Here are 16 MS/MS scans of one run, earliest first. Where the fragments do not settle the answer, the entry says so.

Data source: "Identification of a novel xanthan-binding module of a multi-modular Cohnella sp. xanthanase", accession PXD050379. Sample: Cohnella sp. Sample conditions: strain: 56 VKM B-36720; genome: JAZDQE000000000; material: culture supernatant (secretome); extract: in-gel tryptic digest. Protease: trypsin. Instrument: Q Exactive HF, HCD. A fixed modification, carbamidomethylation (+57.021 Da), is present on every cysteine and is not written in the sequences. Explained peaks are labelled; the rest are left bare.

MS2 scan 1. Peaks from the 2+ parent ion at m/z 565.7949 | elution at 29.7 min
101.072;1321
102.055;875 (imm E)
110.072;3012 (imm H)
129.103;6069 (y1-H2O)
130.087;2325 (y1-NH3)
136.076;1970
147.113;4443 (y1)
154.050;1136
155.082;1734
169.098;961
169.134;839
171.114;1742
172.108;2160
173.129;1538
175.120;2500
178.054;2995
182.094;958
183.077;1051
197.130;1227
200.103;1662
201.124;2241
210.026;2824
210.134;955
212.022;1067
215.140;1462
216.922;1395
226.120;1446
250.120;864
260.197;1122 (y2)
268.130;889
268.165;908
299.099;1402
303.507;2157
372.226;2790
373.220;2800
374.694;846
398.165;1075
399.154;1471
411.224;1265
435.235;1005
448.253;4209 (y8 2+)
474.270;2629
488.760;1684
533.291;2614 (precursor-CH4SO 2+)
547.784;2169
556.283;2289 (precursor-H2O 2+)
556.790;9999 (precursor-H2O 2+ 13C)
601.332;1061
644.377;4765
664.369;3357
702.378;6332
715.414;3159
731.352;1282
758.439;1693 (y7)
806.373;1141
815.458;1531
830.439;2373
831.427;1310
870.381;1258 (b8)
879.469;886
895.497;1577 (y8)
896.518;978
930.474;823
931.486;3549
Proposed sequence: SM[Oxidation]HGVENVIK isolated at M+1 - possible, 50%; something unlisted - possible, 50%

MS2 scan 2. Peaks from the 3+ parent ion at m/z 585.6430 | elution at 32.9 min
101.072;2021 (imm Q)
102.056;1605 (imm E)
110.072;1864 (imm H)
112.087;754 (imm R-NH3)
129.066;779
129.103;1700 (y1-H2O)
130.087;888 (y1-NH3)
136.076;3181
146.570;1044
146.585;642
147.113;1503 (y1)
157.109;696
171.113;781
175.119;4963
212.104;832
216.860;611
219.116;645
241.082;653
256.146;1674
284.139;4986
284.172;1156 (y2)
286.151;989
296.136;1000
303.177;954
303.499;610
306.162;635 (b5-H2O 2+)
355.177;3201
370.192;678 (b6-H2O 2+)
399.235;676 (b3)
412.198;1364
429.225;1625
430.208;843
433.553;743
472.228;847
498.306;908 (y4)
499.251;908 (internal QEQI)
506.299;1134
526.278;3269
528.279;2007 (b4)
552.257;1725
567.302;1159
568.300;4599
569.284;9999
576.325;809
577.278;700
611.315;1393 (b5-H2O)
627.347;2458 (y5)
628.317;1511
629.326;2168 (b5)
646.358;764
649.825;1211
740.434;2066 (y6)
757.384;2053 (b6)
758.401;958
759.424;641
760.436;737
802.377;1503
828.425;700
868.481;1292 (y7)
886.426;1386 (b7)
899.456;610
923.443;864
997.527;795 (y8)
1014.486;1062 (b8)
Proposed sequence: RIEETQEQIETLHK isolated at M+1 - confident, 99%

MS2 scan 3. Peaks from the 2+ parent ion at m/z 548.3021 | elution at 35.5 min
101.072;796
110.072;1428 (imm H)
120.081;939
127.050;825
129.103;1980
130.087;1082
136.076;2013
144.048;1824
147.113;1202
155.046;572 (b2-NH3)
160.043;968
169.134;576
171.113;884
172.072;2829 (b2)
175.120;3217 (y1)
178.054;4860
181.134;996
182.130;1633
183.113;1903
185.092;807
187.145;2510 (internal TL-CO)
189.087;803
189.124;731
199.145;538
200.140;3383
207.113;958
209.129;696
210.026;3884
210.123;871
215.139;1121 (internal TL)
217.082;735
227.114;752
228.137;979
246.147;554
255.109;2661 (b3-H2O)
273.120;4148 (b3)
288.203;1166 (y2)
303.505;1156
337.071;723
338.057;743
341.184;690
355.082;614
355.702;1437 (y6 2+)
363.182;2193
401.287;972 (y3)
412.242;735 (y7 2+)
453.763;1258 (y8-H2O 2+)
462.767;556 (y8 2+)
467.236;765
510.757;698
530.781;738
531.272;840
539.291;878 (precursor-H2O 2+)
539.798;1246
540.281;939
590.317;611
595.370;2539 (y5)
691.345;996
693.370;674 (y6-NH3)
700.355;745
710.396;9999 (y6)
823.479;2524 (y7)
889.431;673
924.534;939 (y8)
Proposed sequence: GNTLN[Deamidated]GHIIR - confident, 99%

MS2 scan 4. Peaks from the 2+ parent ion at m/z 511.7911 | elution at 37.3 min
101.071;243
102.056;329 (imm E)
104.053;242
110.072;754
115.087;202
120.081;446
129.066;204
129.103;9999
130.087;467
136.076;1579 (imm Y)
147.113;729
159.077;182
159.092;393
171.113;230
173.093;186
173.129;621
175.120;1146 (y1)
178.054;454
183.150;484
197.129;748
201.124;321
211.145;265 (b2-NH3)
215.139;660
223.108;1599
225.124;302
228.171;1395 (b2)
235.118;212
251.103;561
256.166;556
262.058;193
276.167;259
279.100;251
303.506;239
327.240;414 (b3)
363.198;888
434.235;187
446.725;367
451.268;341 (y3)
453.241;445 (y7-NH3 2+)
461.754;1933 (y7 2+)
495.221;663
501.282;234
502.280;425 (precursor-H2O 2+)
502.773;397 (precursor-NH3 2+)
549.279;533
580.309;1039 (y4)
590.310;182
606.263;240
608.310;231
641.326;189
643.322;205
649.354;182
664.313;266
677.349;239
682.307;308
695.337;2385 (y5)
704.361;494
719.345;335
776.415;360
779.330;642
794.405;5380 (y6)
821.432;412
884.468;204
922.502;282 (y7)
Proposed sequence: VKVDEYLR isolated at M+1 - confident, 99%

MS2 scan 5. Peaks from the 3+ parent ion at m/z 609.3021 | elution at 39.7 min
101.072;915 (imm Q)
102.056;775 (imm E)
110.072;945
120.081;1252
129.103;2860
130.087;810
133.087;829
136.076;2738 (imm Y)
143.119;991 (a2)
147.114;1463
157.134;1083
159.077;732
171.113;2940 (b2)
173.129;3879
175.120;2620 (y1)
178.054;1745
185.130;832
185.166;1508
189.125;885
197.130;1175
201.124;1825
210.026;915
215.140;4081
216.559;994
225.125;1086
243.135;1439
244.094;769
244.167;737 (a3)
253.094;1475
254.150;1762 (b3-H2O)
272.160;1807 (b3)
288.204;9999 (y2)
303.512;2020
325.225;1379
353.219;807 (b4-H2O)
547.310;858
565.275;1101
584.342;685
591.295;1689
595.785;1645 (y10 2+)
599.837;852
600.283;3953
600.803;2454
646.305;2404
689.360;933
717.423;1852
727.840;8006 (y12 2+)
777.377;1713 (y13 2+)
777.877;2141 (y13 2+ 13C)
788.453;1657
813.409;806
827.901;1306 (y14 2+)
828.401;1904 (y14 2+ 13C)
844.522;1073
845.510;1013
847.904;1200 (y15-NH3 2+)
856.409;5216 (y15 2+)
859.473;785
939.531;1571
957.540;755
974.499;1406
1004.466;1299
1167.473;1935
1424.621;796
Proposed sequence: IGTVYTGGRQEEMDIR isolated at M+1 - confident, 99%

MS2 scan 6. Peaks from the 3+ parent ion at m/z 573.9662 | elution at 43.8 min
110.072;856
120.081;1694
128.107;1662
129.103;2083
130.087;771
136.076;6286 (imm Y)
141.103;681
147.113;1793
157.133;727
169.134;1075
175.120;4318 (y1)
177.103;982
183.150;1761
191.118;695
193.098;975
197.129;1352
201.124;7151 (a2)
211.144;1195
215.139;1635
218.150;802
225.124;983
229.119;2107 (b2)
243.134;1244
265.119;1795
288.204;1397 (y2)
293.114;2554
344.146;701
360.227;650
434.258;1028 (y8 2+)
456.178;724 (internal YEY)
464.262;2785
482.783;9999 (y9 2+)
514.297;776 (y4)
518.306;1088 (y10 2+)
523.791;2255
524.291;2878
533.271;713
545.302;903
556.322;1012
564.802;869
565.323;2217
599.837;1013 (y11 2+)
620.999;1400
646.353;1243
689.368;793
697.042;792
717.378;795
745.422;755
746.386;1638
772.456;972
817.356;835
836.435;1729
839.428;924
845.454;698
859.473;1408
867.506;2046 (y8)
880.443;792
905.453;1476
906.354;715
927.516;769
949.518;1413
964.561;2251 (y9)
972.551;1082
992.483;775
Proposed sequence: DIYEYAPPAGKPELR isolated at M+1 - confident, 99%

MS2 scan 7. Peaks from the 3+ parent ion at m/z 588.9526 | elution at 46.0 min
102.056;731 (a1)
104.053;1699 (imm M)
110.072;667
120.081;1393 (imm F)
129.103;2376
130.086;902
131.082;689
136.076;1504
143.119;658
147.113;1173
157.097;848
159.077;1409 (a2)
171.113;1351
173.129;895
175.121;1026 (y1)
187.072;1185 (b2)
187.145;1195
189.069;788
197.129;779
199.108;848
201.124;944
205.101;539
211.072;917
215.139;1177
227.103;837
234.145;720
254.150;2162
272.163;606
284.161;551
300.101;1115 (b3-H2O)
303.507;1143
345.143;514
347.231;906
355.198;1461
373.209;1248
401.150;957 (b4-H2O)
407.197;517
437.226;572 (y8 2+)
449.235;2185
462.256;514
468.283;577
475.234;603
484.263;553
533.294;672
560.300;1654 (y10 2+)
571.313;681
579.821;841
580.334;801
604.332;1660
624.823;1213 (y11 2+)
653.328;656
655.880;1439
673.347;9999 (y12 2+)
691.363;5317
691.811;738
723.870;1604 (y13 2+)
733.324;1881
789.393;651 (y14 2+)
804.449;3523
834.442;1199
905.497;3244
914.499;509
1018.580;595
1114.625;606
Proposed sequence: EGMTPEFVRDEVAAGR isolated at M+1 - probable, 90%

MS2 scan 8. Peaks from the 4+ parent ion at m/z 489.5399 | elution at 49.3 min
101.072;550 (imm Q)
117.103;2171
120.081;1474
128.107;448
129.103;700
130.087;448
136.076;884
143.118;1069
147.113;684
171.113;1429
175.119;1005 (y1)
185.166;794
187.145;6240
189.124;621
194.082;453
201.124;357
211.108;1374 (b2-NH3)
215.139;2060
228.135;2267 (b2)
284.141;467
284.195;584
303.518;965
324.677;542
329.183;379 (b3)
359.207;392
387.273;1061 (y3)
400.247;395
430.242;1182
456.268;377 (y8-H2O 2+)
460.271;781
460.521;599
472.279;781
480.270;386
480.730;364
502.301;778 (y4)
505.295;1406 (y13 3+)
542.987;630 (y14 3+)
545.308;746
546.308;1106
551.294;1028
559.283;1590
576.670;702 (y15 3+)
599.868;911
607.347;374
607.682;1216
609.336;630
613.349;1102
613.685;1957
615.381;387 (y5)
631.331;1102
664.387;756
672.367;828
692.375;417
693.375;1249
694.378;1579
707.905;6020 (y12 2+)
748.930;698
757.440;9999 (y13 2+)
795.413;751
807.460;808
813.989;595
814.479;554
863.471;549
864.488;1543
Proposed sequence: VQTIVN[Deamidated]ELKGEKIDIVR - probable, 90%

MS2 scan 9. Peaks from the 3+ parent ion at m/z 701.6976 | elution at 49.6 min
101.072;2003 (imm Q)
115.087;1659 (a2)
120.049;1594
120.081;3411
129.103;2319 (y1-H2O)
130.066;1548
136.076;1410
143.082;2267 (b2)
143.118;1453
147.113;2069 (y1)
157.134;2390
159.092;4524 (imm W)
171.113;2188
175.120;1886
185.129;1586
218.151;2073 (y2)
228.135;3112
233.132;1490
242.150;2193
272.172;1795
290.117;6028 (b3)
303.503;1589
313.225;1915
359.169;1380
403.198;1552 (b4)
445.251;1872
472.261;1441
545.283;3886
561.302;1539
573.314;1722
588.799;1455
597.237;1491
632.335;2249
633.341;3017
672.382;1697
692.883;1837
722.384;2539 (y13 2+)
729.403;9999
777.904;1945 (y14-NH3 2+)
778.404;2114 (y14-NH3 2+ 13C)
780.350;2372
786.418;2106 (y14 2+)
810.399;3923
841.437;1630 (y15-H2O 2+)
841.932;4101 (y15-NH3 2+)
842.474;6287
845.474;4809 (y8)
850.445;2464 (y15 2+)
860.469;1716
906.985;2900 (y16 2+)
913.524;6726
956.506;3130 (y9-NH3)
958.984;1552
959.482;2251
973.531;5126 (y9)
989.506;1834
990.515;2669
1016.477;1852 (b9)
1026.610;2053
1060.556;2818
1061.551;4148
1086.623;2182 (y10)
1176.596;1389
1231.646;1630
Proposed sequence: AAM[Oxidation]IQQGNWIQGDIDKVAK isolated at M+1 - confident, 99%

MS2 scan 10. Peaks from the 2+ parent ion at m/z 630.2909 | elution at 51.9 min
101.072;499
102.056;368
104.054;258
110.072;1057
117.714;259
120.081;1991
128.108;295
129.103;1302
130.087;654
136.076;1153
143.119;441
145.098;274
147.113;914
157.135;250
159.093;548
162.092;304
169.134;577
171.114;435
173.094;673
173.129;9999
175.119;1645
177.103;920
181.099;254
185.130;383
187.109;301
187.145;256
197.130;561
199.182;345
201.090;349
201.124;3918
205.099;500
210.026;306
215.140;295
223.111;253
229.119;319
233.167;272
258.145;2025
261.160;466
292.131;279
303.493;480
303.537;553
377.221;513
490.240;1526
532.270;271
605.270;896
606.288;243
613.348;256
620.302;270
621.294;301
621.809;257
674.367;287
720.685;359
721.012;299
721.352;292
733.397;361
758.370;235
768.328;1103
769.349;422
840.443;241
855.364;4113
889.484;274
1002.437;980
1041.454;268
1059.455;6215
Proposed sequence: no confident match

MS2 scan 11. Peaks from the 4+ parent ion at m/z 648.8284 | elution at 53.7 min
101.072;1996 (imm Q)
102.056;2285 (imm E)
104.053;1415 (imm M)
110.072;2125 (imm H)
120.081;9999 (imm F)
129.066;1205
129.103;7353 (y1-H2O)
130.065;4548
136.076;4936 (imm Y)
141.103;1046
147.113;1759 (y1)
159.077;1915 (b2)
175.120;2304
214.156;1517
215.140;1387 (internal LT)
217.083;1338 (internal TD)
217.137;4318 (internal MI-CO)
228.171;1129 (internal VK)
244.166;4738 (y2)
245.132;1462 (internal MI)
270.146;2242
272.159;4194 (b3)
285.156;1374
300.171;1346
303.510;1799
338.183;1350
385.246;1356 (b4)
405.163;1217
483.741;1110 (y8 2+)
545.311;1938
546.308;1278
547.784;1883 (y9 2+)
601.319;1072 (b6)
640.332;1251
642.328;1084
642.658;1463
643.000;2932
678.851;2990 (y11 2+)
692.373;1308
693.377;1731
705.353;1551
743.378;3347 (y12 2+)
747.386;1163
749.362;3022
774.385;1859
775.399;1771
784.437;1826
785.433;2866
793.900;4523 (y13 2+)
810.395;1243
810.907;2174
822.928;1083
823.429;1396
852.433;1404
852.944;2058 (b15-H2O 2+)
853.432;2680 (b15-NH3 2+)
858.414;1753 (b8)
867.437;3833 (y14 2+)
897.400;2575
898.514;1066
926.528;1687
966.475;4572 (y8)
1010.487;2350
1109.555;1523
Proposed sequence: TGLLTDEQFTEYVKPEDMIHPK isolated at M+1 - confident, 99%

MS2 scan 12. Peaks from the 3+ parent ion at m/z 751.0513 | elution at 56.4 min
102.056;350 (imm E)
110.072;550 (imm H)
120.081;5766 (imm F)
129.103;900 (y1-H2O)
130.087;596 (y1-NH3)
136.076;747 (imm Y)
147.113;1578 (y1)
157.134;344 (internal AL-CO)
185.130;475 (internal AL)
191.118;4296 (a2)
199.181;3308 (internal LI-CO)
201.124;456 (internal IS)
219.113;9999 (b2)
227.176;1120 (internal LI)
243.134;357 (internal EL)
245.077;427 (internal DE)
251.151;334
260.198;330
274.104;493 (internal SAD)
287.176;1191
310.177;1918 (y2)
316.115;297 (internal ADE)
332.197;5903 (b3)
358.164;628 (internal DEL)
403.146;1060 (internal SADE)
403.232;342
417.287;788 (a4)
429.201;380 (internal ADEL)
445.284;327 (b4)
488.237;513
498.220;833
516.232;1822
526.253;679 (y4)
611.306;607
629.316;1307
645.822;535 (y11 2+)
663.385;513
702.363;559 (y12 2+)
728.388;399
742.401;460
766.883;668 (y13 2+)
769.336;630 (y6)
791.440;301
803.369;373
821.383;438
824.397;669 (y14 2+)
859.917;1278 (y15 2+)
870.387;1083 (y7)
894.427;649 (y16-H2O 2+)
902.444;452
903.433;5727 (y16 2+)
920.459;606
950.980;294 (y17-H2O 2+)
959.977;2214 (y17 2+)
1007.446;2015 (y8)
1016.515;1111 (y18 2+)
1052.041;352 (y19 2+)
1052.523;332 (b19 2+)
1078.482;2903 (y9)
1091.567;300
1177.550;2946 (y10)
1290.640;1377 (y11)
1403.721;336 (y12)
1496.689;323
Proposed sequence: FALISADELIVAHTNESEYK isolated at M+1 - confident, 99%

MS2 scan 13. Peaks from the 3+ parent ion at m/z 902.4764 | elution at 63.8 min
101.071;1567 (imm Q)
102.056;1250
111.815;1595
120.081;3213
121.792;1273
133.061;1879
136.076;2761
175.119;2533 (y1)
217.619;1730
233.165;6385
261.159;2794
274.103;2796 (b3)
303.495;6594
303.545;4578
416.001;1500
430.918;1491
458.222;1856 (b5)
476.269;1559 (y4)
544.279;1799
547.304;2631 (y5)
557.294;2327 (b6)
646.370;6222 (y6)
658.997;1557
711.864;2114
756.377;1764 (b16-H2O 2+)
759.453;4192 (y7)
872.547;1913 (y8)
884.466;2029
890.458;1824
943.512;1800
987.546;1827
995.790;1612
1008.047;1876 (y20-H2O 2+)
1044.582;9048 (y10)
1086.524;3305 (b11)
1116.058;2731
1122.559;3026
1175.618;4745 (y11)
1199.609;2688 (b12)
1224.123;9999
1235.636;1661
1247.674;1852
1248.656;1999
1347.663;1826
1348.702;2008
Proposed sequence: TGDIAVDKSQAIGTTAMGDLIVAAMVR isolated at M+1 - confident, 99%

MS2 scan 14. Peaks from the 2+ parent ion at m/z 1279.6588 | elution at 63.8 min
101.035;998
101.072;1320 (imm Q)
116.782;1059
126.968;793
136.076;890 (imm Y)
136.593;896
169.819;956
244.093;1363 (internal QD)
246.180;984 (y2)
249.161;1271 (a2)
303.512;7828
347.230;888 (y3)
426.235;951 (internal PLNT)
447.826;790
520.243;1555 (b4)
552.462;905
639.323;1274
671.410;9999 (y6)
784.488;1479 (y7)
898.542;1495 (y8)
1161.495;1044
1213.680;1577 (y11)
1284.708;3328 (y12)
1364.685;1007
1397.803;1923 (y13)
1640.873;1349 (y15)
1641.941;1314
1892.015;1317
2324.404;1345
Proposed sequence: YLQDFSYNEIADSLNLPLNTVK isolated at M+1 - probable, 90%

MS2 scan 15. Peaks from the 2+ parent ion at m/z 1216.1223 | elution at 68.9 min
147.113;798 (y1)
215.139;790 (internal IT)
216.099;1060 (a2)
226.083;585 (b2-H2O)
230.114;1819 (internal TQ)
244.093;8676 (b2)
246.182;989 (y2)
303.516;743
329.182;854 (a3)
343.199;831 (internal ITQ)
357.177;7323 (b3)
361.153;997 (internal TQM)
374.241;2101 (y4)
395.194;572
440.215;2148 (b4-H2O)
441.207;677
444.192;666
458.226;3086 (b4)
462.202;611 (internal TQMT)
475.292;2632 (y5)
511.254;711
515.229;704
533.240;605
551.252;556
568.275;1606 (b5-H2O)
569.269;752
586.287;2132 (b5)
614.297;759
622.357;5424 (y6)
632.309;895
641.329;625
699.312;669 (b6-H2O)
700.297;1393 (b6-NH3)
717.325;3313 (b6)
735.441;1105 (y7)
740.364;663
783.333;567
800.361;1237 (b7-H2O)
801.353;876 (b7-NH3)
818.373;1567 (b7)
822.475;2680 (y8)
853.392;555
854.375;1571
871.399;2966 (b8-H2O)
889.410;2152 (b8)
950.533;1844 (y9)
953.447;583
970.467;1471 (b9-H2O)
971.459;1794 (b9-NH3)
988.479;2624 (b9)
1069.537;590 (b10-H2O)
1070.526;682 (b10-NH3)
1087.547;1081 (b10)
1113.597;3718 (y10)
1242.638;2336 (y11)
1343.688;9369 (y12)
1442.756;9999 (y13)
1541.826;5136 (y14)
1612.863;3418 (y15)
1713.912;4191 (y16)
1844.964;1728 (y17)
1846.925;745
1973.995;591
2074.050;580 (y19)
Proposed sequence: NEITQMTAVVTEYQSIFTGAVK isolated at M+1 - confident, 99%

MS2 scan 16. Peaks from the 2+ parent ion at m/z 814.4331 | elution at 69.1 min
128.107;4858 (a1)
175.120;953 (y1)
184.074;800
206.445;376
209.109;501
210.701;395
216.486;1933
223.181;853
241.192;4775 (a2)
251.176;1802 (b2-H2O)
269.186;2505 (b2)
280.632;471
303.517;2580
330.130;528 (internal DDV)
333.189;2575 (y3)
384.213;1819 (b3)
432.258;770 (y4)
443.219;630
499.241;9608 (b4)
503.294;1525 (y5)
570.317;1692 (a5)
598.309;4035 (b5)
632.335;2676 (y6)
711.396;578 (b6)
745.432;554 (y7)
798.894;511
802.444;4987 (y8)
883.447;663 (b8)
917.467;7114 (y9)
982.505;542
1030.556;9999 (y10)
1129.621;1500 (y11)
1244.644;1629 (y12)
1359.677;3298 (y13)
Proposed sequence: [Acetyl]-LLDDVLDGIEAVASR - probable, 90%